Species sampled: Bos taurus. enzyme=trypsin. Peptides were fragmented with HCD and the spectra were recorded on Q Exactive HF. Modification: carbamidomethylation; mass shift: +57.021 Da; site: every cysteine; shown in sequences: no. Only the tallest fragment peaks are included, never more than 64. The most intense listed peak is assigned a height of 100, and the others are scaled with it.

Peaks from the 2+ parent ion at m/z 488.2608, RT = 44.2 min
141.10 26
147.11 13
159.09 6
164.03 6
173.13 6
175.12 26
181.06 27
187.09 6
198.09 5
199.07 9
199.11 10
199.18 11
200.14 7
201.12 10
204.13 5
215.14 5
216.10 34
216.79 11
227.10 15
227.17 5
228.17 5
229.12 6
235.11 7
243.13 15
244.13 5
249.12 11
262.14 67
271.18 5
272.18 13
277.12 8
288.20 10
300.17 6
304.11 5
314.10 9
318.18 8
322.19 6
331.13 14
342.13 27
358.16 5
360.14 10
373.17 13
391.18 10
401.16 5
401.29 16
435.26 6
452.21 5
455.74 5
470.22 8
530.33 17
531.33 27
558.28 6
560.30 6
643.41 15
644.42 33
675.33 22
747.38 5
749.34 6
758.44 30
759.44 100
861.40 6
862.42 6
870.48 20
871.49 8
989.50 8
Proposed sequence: LLEWTEGK, very likely, 90%
Mods: none | Molecular formula: C45H70N10O14 | Monoisotopic mass: 974.5073 Da | Error: -0.3 ppm | Matched intensity: 6% | Bond coverage: 4 of 7 | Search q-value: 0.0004 | From protein: Cyclin-G-associated kinase (GAK, F1MIB2) | Residues: 1177-1184 | Organism: Bos taurus
Fragment assignments: 147.11 y1+ +K; 204.13 y2+ +G; 749.34 y6+; 862.42 y7+ +L; 227.17 b2+ +LL; 199.18 a2+; 159.09 imm W